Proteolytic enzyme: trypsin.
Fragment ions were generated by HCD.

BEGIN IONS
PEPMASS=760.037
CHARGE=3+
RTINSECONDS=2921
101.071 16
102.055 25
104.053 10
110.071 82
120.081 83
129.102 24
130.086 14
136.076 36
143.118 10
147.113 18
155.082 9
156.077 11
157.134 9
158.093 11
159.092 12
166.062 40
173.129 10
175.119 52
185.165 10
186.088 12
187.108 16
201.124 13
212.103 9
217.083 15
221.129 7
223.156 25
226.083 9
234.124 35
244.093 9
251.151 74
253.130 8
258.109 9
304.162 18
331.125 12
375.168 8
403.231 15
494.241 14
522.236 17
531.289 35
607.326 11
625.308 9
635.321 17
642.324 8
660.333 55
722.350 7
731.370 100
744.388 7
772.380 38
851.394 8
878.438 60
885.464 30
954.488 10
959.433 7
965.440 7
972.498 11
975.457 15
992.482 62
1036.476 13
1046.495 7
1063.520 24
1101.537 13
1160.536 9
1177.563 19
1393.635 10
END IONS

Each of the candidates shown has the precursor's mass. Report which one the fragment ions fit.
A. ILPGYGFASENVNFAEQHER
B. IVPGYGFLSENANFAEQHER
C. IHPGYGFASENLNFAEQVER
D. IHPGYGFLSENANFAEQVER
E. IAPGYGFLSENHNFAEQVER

D, peptide IHPGYGFLSENANFAEQVER.

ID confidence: very high
Ion assignments:
  175.119 y1
  304.162 y2
  403.231 y3
  531.289 y4
  660.333 y5
  731.370 y6
  878.438 y7
  992.482 y8
  1063.520 y9
  1177.563 y10
  1393.635 y12
  251.151 b2
  625.308 b6
  772.380 b7
  885.464 b8
  972.498 b9
  1101.537 b10
  158.093 y1-NH3
  642.324 y5-H2O
  975.457 y8-NH3
  1046.495 y9-NH3
  1160.536 y10-NH3
  954.488 b9-H2O
  223.156 a2
  744.388 a7
  155.082 int(PG)
  173.129 int(LS-CO)
  186.088 int(NA)
  201.124 int(LS)
  217.083 int(SE)
  226.083 int(EN-H2O)
  244.093 int(EN)
  258.109 int(EQ)
  331.125 int(SEN)
  375.168 int(PGYG)
  522.236 int(PGYGF)
  635.321 int(PGYGFL)
  101.071 Q immonium
  102.055 E immonium
  110.071 H immonium
  120.081 F immonium
  136.076 Y immonium